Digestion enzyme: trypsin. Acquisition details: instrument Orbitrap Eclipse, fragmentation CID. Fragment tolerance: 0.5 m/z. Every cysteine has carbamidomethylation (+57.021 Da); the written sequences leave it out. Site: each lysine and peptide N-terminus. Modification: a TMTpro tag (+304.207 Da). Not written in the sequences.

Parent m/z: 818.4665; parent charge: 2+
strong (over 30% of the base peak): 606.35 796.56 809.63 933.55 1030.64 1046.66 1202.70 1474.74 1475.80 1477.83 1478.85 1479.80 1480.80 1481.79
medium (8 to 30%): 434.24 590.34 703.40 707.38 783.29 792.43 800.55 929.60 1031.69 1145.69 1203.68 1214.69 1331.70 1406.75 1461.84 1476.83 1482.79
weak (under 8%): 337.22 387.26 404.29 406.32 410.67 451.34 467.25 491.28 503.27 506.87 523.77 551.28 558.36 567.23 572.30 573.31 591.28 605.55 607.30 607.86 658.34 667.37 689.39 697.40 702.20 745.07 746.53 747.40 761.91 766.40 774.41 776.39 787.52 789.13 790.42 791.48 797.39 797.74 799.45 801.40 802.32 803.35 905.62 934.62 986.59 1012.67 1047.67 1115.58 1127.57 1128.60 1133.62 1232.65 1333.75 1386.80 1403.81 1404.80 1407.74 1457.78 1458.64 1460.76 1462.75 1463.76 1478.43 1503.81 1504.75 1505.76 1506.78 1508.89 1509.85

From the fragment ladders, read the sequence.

Precursor: m/z 818.4665; charge: 2+; neutral mass: 1634.918 Da.

Here is the y series, read from the C-terminus and starting from water plus a proton (19.018):
y? 404.29: +385.27 = a gap, not read here
y? 503.27: +98.98 = V
y? 590.34: +87.07 = S
y? 703.40: +113.06 = L/I
y? 929.60: +226.20 = perhaps E + P, or L/I + L/I (order unknown)
y? 1030.64: +101.04 = T
y? 1145.69: +115.05 = D
y? 1202.70: +57.01 = G
Step from the last y ion to MH+: 433.23 = E with the terminal +304.21

b series read N-terminus first; origin at a proton (1.007):
b1 434.24: +433.23 = E with the terminal +304.21
b2 491.28: +57.04 = G
b3 606.35: +115.07 = D
b4 707.38: +101.03 = T
b6 933.55: +226.17 = perhaps E + P, or L/I + L/I (order unknown)
b7 1046.66: +113.11 = L/I
b8 1133.62: +86.96 = S
b9 1232.65: +99.03 = V
b10 1333.75: +101.10 = T
b11 1404.80: +71.05 = A
b12 1461.84: +57.04 = G
From the last b ion to the whole peptide (MH+, less water): 156.08 = R

Result: EGDT(226.17 Da)LSVTAGR, incomplete where a mass is shown. Leu and Ile weigh the same, so both are written L.

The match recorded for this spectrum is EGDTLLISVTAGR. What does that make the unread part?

LL accounts for the 226.17 gap (calc. 226.168).
Its calculated mass is 1634.916 Da, and the precursor gives 1634.918.

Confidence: 0.99
Peak assignments:
404.29  y4
503.27  y5
590.34  y6
703.40  y7
929.60  y9
1030.64  y10
1145.69  y11
1202.70  y12
434.24  b1
491.28  b2
606.35  b3
707.38  b4
933.55  b6
1046.66  b7
1133.62  b8
1232.65  b9
1333.75  b10
1404.80  b11
1461.84  b12
387.26  y4-NH3
572.30  y6-H2O
799.45  y8-NH3
1012.67  y10-H2O
1127.57  y11-H2O
1128.60  y11-NH3
689.39  b4-H2O
1115.58  b8-H2O
1214.69  b9-H2O
1386.80  b11-H2O
406.32  a1
792.43  a5
809.63  prec-H2O^2
591.28  y6 M+1
607.30  b3 M+1
934.62  b6 M+1
1031.69  y10 M+1
1047.67  b7 M+1
1203.68  y12 M+1
1462.75  b12 M+1